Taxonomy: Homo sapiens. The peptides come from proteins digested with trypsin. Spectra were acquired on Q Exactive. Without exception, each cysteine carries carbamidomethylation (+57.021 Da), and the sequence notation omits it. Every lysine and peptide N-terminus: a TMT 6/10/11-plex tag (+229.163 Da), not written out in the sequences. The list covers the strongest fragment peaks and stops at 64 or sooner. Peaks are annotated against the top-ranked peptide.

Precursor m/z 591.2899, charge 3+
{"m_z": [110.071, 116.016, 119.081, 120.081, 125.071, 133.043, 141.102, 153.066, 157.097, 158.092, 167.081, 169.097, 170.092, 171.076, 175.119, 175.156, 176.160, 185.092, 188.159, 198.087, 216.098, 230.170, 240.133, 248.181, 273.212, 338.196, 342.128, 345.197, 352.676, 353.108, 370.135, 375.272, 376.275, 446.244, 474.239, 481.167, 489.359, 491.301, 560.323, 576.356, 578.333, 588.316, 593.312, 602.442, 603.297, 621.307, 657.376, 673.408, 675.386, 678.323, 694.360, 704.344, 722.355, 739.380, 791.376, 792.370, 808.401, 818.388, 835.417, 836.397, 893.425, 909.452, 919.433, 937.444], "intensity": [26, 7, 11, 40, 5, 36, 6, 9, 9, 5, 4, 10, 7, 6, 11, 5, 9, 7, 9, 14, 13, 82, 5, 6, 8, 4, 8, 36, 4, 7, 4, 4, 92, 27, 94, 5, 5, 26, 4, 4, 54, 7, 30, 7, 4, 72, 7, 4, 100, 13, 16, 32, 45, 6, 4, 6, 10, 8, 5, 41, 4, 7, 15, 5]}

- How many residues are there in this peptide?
  Number of residues: 11.

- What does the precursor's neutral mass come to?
  The value is 1770.848 Da, the product of (m/z − 1.00728) and 3.

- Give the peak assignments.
  y1 = 376.28, y2 = 491.30, y3 = 578.33, y4 = 675.39, y4(2+) = 338.20, y5 = 835.42, b1 = 345.20, b2 = 474.24, b3 = 621.31, b4 = 722.36, b5 = 836.40, b6 = 937.44, y3-18 = 560.32, y4-18 = 657.38, b3-18 = 603.30, b4-18 = 704.34, b5-18 = 818.39, b6-18 = 919.43, a2 = 446.24, a3 = 593.31, a4 = 694.36, a5 = 808.40, a6 = 909.45, internal PS-28 = 157.10, internal PS-18 = 167.08, internal PS = 185.09, internal TN-18 = 198.09, internal TN = 216.10, imm F = 120.08, imm C(cam) = 133.04, cleaved tag = 230.17

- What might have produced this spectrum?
  DEFTNTCPSDK
Confidence: 99%

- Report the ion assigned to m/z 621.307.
  It is b3 at m/z 621.307: the first 3 residues (DEF), charge 1+.

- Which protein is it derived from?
  Chloride intracellular channel protein 4 (CLIC4, Q9Y696), residues 228 to 238.

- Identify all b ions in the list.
  b1, b2, b3, b4, b5 and b6.